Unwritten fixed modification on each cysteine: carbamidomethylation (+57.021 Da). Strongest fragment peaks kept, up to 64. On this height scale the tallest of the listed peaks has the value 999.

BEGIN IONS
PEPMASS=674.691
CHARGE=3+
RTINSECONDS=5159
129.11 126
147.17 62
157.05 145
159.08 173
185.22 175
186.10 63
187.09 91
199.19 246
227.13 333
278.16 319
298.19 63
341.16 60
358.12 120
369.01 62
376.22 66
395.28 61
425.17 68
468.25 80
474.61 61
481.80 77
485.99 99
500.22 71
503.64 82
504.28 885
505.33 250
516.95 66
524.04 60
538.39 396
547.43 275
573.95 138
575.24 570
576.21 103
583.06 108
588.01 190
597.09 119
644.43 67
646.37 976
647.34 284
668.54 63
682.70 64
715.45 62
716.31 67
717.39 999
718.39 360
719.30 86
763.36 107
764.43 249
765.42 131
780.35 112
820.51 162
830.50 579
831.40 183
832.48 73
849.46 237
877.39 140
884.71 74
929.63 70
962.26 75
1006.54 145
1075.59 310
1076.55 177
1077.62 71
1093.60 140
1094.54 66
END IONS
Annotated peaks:
129.11 y1-H2O
147.17 y1
199.19 a2
227.13 b2
278.16 y2
298.19 a3
503.64 b9^2
504.28 y4
505.33 y4 13C
538.39 b10-H2O^2
547.43 b10^2
575.24 y5
576.21 y5 13C
588.01 b11-H2O^2
597.09 b11^2
644.43 b12-H2O^2
646.37 y6
647.34 y6 13C
715.45 b14-H2O^2
717.39 y7
718.39 y7 13C
764.43 b7
765.42 b7 13C
830.50 y8
831.40 y8 13C
877.39 b8
1006.54 b9
1075.59 b10-H2O
1076.55 b10-H2O 13C
1093.60 b10
1094.54 b10 13C
Possible identities:
#1 LIVEHGDLESVLAAAPEMK (99%)
Formula: C89H148N22O29S
Theoretical neutral mass: 2021.0503 Da
Matched intensity: 74%
Bond coverage: 12 of 18
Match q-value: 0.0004
Measured neutral mass: 2021.051 Da
Residues the ladder does not order: V3-D7, P16-E17

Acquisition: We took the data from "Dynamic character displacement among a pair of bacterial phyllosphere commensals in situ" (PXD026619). Organisms in this study: Rhizobium sp. Leaf68 and Sphingomonas sp. Leaf257. Digestion enzyme: trypsin. The fragmentation method was HCD, and the measurements were made on Orbitrap Fusion. Fragments were measured at unit resolution, so match them within 0.5 m/z.